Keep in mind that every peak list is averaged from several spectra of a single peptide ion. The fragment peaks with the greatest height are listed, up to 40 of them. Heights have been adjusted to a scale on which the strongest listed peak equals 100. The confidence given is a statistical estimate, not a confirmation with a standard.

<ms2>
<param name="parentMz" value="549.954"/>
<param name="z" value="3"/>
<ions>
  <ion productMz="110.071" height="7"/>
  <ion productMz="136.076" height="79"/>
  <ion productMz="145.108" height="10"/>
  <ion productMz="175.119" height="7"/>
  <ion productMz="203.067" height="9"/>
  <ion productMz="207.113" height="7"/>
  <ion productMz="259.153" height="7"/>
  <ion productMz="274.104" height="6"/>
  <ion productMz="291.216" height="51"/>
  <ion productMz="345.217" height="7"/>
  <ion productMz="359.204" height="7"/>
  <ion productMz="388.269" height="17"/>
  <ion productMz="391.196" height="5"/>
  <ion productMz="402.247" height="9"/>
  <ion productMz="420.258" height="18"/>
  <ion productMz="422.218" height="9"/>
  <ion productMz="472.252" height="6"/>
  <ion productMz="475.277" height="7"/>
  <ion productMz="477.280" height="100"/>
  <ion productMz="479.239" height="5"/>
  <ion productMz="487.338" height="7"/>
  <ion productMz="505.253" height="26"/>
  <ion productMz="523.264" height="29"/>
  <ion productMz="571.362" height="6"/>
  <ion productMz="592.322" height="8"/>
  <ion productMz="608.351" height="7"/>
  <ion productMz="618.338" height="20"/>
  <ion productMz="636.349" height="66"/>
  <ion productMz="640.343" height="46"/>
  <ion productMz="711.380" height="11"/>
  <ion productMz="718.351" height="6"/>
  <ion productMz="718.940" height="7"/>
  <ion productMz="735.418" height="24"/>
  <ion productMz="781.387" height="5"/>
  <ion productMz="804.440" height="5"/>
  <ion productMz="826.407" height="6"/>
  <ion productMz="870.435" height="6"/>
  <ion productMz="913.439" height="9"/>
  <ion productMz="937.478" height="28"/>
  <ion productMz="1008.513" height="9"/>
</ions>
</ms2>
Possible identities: {"(+144.10)-NYTLVSDAYGEK(+144.10)": "high, 99%"}
Modified residues: an iTRAQ 4-plex tag on the N-terminus and an iTRAQ 4-plex tag on K12
Intensity explained: 83%
Backbone bonds with an ion: 11 of 11
Order not shown by the fragments: none
Peak assignments: 136.076 -> immonium Y | 145.108 -> tag ion | 203.067 -> int(SD) | 259.153 -> b(1) | 274.104 -> int(SDA) | 291.216 -> y(1) | 402.247 -> y(2)-H2O | 420.258 -> y(2) | 422.218 -> b(2) | 477.280 -> y(3) | 505.253 -> b(3)-H2O | 523.264 -> b(3) | 608.351 -> a(4) | 618.338 -> b(4)-H2O | 636.349 -> b(4) | 640.343 -> y(4) | 711.380 -> y(5) | 735.418 -> b(5) | 804.440 -> b(6)-H2O | 826.407 -> y(6) | 913.439 -> y(7) | 937.478 -> b(7) | 1008.513 -> b(8)

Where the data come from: Source species: Plasmodium falciparum. Dissociation method: HCD.